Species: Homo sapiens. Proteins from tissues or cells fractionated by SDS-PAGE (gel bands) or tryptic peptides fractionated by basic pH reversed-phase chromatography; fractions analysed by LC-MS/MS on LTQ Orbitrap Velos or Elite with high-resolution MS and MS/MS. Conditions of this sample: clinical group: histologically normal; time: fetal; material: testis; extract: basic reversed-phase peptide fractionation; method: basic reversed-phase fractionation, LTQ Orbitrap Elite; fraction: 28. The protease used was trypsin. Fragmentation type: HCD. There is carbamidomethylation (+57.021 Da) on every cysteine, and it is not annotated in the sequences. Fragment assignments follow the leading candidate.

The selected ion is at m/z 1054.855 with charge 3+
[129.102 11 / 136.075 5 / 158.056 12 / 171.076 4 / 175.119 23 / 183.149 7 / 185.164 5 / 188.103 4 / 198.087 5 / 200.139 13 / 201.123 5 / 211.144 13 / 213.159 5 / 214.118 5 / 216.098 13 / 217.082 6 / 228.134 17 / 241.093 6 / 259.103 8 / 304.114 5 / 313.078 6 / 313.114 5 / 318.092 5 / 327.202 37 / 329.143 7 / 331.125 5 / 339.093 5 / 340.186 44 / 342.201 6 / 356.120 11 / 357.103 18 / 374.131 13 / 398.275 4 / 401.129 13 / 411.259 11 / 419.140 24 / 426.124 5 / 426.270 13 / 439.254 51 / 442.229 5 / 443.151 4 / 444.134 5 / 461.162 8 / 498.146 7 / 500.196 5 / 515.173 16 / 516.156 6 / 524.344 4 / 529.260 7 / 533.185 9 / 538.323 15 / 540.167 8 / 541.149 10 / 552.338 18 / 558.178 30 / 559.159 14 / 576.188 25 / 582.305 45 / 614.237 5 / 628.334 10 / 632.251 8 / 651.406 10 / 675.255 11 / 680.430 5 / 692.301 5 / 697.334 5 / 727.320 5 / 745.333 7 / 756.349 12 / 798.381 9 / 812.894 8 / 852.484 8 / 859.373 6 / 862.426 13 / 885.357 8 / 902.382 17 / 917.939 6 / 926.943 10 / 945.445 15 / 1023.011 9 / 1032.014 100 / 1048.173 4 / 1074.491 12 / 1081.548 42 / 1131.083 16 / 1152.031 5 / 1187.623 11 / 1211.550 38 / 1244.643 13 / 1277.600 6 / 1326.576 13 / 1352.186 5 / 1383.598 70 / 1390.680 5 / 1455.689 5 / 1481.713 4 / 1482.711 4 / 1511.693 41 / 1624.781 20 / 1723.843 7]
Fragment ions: [(175.119, "y_1 +R"), (582.305, "y_4 +YMI"), (697.334, "y_5 +D"), (798.381, "y_6 +T"), (945.445, "y_7 +F"), (1074.491, "y_8 +E"), (1211.550, "y_9 +H"), (1326.576, "y_10 +D"), (1383.598, "y_11 +G"), (692.301, "y_11^2"), (1511.693, "y_12 +K"), (756.349, "y_12^2"), (1624.781, "y_13 +I"), (812.894, "y_13^2"), (1723.843, "y_14 +V"), (862.426, "y_14^2"), (926.943, "y_15^2 +E"), (1032.014, "y_17^2 +PL"), (1081.548, "y_18^2 +V"), (1131.083, "y_19^2 +V"), (1187.623, "y_20^2 +L"), (1244.643, "y_21^2 +N"), (158.056, "b_1 +[Carbamyl]-N"), (259.103, "b_2 +T"), (374.131, "b_3 +D"), (461.162, "b_4 +S"), (576.188, "b_5 +D"), (675.255, "b_6 +V"), (902.382, "b_8 +NL"), (917.939, "y_15-H2O^2"), (1023.011, "y_17-H2O^2"), (241.093, "b_2-H2O"), (356.120, "b_3-H2O"), (357.103, "b_3-NH3"), (443.151, "b_4-H2O"), (444.134, "b_4-NH3"), (558.178, "b_5-H2O"), (559.159, "b_5-NH3"), (885.357, "b_8-NH3"), (183.149, "internal PL-CO"), (185.164, "internal LV-CO"), (200.139, "internal NL-CO"), (211.144, "internal PL"), (213.159, "internal LV"), (214.118, "internal VN"), (217.082, "internal TD"), (228.134, "internal NL"), (304.114, "internal TDS"), (318.092, "internal DSD"), (327.202, "internal VNL"), (329.143, "internal DVN"), (340.186, "internal PLE"), (342.201, "internal LEV"), (398.275, "internal VIKG"), (419.140, "internal TDSD"), (426.270, "internal VNLV"), (439.254, "internal VPLE"), (442.229, "internal DVNL"), (552.338, "internal PLEVI"), (680.430, "internal PLEVIK"), (136.075, "Y immonium")]
Sequences that fit:
1. [Carbamyl]-NTDSDVNLVVPLEVIKGDHEFTDYMIR, 0.99
Molecular formula: C138H216N36O47S
Intensity explained: 79%
Backbone bonds with an ion: 23 of 26
Source protein: Cap-specific mRNA (nucleoside-2'-O-)-methyltransferase 1 (CMTR1, Q8N1G2)
Organism: Homo sapiens
Residues the ladder does not order: P11-L12, Y24-I26